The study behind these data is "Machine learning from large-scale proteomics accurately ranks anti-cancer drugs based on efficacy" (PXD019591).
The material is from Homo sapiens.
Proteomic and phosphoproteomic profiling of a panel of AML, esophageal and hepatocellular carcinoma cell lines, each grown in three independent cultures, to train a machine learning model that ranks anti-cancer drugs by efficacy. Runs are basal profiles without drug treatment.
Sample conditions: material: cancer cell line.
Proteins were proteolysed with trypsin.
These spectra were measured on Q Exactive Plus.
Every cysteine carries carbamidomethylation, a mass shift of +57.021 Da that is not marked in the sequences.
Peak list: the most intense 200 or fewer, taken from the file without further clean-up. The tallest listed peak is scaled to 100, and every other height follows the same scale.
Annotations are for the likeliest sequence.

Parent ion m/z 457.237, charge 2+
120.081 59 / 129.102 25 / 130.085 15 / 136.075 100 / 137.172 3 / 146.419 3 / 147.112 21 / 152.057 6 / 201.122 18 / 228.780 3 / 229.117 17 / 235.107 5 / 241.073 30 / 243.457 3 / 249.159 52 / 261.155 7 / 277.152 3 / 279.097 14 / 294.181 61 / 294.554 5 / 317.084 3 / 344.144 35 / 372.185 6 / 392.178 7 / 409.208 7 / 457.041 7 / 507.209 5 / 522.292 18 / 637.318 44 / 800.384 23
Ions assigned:
ion	m/z
y(1) +K	147.11
y(4) +DFL	522.29
y(5) +D	637.32
y(6) +Y	800.38
b(2) +IY	277.15
b(3) +D	392.18
b(4) +D	507.21
y(1)-18	129.10
y(1)-17	130.09
a(2)	249.16
YD internal	279.10
imm F	120.08
imm Y	136.08
Interpretation: IYDDFLK
Confidence: 95%
Matched intensity: 64% | Bonds covered: 5 of 6 | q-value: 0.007 | Protein: PCNA-interacting partner (PARPBP, Q9NWS1) | Neutral mass: 912.459 Da | Order not shown by the fragments: F5-L6